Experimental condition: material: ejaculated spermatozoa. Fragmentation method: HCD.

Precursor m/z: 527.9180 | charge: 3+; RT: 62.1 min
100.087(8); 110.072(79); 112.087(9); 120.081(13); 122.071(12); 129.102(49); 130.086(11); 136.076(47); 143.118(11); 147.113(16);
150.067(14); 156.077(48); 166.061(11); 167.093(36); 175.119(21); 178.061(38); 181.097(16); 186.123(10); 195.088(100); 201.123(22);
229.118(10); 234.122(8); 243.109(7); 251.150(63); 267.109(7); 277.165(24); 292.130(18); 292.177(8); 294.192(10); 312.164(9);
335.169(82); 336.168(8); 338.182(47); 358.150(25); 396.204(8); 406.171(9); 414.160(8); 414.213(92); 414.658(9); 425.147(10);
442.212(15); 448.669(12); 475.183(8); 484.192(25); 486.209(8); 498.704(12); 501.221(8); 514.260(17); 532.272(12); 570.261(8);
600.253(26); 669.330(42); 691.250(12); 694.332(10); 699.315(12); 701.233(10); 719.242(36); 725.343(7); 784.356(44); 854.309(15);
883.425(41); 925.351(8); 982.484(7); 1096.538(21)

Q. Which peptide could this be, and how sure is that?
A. GHYQNVVDVREEH
Reliability: confident, 99%

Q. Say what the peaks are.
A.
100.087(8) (unknown); 110.072(79) (immonium H); 112.087(9) (immonium R-NH3); 120.081(13) (unknown); 122.071(12) (unknown); 129.102(49) (unknown); 130.086(11) (unknown); 136.076(47) (immonium Y); 143.118(11) (unknown); 147.113(16) (unknown);
150.067(14) (unknown); 156.077(48) (y1); 166.061(11) (unknown); 167.093(36) (a2); 175.119(21) (unknown); 178.061(38) (unknown); 181.097(16) (unknown); 186.123(10) (unknown); 195.088(100) (b2); 201.123(22) (unknown);
229.118(10) (unknown); 234.122(8) (unknown); 243.109(7) (int(QN)); 251.150(63) (unknown); 267.109(7) (y2-H2O); 277.165(24) (unknown); 292.130(18) (int(YQ)); 292.177(8) (unknown); 294.192(10) (unknown); 312.164(9) (unknown);
335.169(82) (y5^2); 336.168(8) (unknown); 338.182(47) (unknown); 358.150(25) (b3); 396.204(8) (unknown); 406.171(9) (int(YQN)); 414.160(8) (y3); 414.213(92) (unknown); 414.658(9) (unknown); 425.147(10) (unknown);
442.212(15) (y7^2); 448.669(12) (unknown); 475.183(8) (unknown); 484.192(25) (unknown); 486.209(8) (b4); 498.704(12) (unknown); 501.221(8) (unknown); 514.260(17) (int(VREE)); 532.272(12) (unknown); 570.261(8) (y4);
600.253(26) (b5); 669.330(42) (y5); 691.250(12) (unknown); 694.332(10) (y11^2); 699.315(12) (b6); 701.233(10) (unknown); 719.242(36) (unknown); 725.343(7) (unknown); 784.356(44) (y6); 854.309(15) (unknown);
883.425(41) (y7); 925.351(8) (unknown); 982.484(7) (y8); 1096.538(21) (y9)

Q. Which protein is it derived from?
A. Semenogelin-2 (SEMG2, Q02383), residues 218 to 230.